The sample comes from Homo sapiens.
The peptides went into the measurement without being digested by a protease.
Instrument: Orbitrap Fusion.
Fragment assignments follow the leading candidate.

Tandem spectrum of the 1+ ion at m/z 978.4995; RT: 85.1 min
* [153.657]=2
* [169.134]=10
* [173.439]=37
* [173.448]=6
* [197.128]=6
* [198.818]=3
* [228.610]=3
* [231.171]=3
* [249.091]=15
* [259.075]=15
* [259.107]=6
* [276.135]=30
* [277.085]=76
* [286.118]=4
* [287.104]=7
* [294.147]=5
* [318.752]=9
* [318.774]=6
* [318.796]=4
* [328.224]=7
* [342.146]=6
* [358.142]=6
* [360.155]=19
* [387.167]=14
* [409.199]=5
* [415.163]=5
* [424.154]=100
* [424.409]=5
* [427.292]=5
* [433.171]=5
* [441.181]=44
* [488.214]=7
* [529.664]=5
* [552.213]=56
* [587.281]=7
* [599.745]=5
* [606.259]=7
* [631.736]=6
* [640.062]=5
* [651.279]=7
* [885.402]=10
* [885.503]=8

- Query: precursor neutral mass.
  A neutral mass of 977.492 Da follows from (m/z − 1.00728) × 1.

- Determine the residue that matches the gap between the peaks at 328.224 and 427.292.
  Gap: 99.068 | Match: valine (V) | Residue mass: 99.068

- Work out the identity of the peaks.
  m/z 231.171: y(2) +VI
m/z 328.224: y(3) +P
m/z 427.292: y(4) +V
m/z 277.085: b(2) +M(ox)E
m/z 424.154: b(3) +F
m/z 552.213: b(4) +Q
m/z 651.279: b(5) +V
m/z 360.155: b(3)-CH4SO
m/z 488.214: b(4)-CH4SO
m/z 587.281: b(5)-CH4SO
m/z 249.091: a(2)
m/z 169.134: VP-CO internal
m/z 197.128: VP internal
m/z 276.135: FQ internal

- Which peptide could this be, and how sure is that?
  - M(ox)EFQVPVI (confidence 0.99)

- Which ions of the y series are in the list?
  y2, y3 and y4.